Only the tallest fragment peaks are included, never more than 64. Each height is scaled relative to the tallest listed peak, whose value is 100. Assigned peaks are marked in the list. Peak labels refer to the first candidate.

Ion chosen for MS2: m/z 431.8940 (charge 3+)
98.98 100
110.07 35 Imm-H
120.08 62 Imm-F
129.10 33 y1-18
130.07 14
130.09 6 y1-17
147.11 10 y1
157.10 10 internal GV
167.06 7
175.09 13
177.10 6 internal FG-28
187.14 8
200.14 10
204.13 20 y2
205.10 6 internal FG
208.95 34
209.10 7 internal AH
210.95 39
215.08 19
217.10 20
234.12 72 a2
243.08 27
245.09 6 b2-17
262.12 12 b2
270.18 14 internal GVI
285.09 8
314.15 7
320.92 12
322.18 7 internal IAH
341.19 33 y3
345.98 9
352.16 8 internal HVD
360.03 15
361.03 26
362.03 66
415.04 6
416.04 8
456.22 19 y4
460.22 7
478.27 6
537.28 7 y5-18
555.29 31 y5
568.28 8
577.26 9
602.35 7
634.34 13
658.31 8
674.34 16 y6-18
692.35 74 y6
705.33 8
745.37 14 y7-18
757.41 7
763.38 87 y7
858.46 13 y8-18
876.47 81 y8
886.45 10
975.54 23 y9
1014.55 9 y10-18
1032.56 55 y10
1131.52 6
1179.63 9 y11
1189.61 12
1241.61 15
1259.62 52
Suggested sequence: NFGVIAHVDHGK - very strong, 99%
Monoisotopic mass: 1292.6626 Da
Mass error: -1.9 ppm
Matched intensity: 56%
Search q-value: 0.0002
Taxon: Nitrososphaera viennensis
Neutral mass: 1292.660 Da

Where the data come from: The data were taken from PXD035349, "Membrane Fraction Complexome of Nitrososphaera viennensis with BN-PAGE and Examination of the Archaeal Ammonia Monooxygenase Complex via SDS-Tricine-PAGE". The specimen is from Nitrososphaera viennensis EN76. Conditions of this sample: strain: EN76; material: membrane fraction; medium: freshwater medium with ammonium chloride and pyruvate; setting: continuous bioreactor culture; extract: n-dodecyl-beta-D-maltoside solubilised membrane proteins, gel bands. Enzymatic digestion was performed using trypsin. The mass spectrometer used for acquisition was Q Exactive HF. The peak lists were processed by MaxQuant, which moves fragments of known charge to their 1+ m/z.